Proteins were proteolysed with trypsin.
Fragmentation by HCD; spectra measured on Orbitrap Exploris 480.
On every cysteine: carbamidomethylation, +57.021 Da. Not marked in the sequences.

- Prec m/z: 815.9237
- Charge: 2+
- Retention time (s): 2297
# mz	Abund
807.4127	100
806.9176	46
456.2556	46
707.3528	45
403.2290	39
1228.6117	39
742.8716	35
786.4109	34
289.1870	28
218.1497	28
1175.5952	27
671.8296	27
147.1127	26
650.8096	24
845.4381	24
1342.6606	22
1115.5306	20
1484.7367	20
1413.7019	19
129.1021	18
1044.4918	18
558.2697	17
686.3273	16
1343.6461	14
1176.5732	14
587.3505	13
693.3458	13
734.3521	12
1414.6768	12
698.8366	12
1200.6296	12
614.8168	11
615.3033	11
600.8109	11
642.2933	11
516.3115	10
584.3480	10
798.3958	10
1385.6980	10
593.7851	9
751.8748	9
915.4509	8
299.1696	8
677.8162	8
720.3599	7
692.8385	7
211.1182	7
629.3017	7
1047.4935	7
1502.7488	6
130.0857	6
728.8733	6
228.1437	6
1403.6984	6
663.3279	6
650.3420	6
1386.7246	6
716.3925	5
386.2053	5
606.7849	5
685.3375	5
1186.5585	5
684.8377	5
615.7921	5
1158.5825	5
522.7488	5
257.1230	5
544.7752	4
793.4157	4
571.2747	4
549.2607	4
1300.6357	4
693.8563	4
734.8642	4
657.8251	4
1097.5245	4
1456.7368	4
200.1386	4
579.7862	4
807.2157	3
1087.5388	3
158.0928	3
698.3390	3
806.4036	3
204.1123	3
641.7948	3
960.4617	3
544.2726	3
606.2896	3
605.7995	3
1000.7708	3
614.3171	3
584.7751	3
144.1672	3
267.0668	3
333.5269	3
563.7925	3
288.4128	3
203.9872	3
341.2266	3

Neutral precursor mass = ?
It is 1629.833 Da, since (m/z − 1.00728) × 2 gives that value.

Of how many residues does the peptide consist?
Residue count: 15.

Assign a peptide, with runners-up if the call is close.
1) ARLDKSDEEAINAAK	0.99

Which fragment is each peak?
129.1021: y1-H2O
130.0857: y1-NH3
147.1127: y1
200.1386: y2-H2O
211.1182: b2-NH3
218.1497: y2
228.1437: b2
257.1230: NAA internal
289.1870: y3
299.1696: AIN internal
341.2266: b3
386.2053: y4-NH3
403.2290: y4
456.2556: b4
516.3115: y5
522.7488: b9^2
549.2607: b10-H2O^2
558.2697: b10^2
579.7862: y11-NH3^2
584.3480: b5
587.3505: y6
605.7995: b11-H2O^2
606.2896: b11-NH3^2
614.8168: b11^2
663.3279: b12-NH3^2
671.8296: b12^2
693.3458: y13-H2O^2
698.3390: b13-H2O^2
698.8366: b13-NH3^2
707.3528: b13^2
716.3925: y7
734.3521: b14-NH3^2
742.8716: b14^2
786.4109: b7
806.9176: prec-H2O^2
807.4127: prec-NH3^2
845.4381: y8
915.4509: b8
960.4617: y9
1044.4918: b9
1047.4935: y10
1087.5388: a10
1097.5245: b10-H2O
1115.5306: b10
1175.5952: y11
1228.6117: b11
1342.6606: b12
1385.6980: y13-H2O
1403.6984: y13
1413.7019: b13
1456.7368: a14
1484.7367: b14

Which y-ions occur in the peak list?
y1, y2, y3, y4, y5, y6, y7, y8, y9, y10, y11 and y13.

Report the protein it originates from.
Small ribosomal subunit protein uS2 (rpsB, Q8A0Z4, Bacteroides thetaiotaomicron), residues 253 to 267; it is shared, with other genes numbering 3.

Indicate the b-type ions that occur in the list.
b2, b3, b4, b5, b7, b8, b9, b10, b11, b12, b13 and b14.